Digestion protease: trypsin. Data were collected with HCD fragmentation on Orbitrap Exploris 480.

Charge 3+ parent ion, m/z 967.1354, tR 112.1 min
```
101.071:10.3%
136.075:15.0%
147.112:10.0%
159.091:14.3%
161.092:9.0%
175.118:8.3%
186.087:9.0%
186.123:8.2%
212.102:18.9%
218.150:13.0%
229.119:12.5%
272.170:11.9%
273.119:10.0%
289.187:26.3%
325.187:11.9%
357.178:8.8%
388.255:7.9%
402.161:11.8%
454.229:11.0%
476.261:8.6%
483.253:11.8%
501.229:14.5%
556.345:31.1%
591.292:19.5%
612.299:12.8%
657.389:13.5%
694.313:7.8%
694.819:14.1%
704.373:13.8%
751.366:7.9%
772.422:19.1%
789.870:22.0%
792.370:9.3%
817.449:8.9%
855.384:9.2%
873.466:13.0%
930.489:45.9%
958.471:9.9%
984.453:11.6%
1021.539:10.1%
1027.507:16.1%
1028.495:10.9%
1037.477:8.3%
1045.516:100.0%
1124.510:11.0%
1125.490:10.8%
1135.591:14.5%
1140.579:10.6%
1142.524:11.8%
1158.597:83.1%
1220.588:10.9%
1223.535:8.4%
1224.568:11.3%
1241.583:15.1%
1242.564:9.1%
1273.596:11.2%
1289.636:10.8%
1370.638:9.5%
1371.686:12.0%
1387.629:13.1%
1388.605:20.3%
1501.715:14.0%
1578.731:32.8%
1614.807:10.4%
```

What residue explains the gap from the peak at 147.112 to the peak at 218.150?
Gap 71.038: alanine (A), residue mass 71.037.

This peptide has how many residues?
Residues: 28.

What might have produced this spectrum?
* GTPNLENETWVESANVIN[Deamidated]GTDTPAVAAK, probability 0.99

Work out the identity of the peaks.
y1 at 147.112 | imm W at 159.091 | int(AN) at 186.087 | int(PN) at 212.102 | y2 at 218.150 | int(VE) at 229.119 | int(SAN) at 273.119 | y3 at 289.187 | int(PNL) at 325.187 | int(NLE) at 357.178 | y4 at 388.255 | int(ESAN) at 402.161 | int(PNLE) at 454.229 | b5 at 483.253 | y6 at 556.345 | b6 at 612.299 | y7 at 657.389 | y8 at 772.422 | b8 at 855.384 | y9 at 873.466 | y10 at 930.489 | y11-H2O at 1027.507 | y11-NH3 at 1028.495 | y11 at 1045.516 | b10-H2O at 1124.510 | b10-NH3 at 1125.490 | y12-H2O at 1140.579 | b10 at 1142.524 | y12 at 1158.597 | b11 at 1241.583 | b12 at 1370.638

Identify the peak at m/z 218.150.
You are looking at y2 at m/z 218.150, which corresponds to the last 2 residues (AK), charge 1+.

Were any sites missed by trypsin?
It has none.

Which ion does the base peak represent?
m/z 1045.516: y11, the last 11 residues (NGTDTPAVAAK), charge 1+.